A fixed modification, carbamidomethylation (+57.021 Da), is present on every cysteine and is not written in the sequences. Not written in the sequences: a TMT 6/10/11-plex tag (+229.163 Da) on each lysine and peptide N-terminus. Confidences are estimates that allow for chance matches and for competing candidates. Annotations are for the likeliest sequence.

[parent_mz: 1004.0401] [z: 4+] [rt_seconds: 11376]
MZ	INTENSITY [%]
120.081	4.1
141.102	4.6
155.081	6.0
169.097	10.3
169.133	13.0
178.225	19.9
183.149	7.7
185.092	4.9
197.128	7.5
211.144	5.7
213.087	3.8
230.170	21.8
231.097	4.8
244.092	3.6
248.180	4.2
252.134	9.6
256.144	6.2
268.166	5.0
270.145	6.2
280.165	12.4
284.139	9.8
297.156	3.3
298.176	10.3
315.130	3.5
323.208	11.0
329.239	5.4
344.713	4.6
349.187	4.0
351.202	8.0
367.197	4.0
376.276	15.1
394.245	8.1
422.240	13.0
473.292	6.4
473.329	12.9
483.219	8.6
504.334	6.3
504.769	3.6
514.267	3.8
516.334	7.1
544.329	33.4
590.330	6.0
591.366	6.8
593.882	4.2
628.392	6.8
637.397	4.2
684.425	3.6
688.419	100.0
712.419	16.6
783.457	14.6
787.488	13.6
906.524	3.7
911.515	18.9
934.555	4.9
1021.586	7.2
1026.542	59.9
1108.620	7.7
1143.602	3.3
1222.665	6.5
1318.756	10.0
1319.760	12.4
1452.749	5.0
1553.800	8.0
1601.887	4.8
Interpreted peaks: 120.081: imm F, 141.102: internal AP-CO, 155.081: internal PG, 169.097: internal AP, 169.133: internal PV-CO, 183.149: internal PL-CO, 185.092: internal PS, 197.128: internal PV, 211.144: internal PL, 213.087: internal DP, 230.170: intact tag, 231.097: internal TE, 244.092: internal QD, 252.134: internal PGP, 256.144: internal PW-CO, 268.166: internal PVA, 270.145: internal PAT, 280.165: internal PVT-H2O, 284.139: internal PW, 297.156: internal GAPA, 298.176: internal PVT, 315.130: internal AQD, 329.239: b1, 344.713: y4++, 351.202: internal PGPV, 367.197: internal PATP, 376.276: y1, 394.245: y5++, 422.240: internal PGPVA, 473.292: b3, 483.219: internal PAAQD, 504.334: y2, 516.334: a4, 544.329: b4, 591.366: y3, 684.425: a6, 688.419: y4, 712.419: b6, 783.457: b7, 787.488: y5, 911.515: b8, 934.555: y6, 1021.586: y7, 1026.542: b9, 1108.620: y8, 1222.665: b11, 1318.756: y10, 1319.760: y10 isotope, 1452.749: b13, 1553.800: b14, 1601.887: y12
Leading candidate: VSGAPAAQDPVTETPGPVAPAPATPWPLSSFVPSQK (confidence 0.99)
Modified residues: only the fixed ones; Theoretical neutral mass: 4012.1352 Da; Explained intensity: 87%; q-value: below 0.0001

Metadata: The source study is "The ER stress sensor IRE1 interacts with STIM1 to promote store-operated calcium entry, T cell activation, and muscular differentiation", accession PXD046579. The sample analysed here came from Mus musculus. Sample conditions: strain: mouse embryonic fibroblasts; material: cells; medium: 25 mM glucose medium; extract: Fe-NTA phosphopeptide enrichment; mixed genotypes: IRE1 knockout and IRE1 knockout with IRE1-HA re-expression. Digestion: trypsin. Run on Orbitrap Fusion Lumos, fragmented with HCD.